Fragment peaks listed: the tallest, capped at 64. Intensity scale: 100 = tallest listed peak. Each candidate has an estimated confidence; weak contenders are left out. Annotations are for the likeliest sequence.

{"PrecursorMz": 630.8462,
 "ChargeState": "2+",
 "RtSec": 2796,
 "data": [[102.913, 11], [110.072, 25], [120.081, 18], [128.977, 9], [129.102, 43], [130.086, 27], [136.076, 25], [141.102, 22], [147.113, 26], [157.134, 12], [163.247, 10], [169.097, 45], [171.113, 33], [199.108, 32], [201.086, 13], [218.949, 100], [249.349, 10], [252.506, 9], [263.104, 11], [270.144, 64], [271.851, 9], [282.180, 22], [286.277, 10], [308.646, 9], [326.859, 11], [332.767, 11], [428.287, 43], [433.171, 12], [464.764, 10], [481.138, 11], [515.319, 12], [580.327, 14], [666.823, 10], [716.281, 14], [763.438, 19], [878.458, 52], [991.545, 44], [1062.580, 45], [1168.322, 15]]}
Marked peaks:
- 147.11: y(1) +K
- 428.29: y(4) +PAI
- 515.32: y(5) +S
- 763.44: y(7) +FT
- 878.46: y(8) +D
- 991.55: y(9) +L
- 1062.58: y(10) +A
- 580.33: y(11)++ +P
- 199.11: b(2) +TP
- 270.14: b(3) +A
- 129.10: y(1)-H2O
- 130.09: y(1)-NH3
- 171.11: a(2)
- 141.10: int PA-CO
- 169.10: int PA
- 263.10: int DF
- 282.18: int PAL
- 120.08: F immonium
Top hit: TPALDFTSPAIK (very strong, 99%)
Molecular formula: C58H93N13O18; Explained intensity: 62%; Cleavages seen: 8 of 11; Measured neutral mass: 1259.678 Da

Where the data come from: The sample was digested using trypsin. Spectra were recorded on Q Exactive using HCD fragmentation.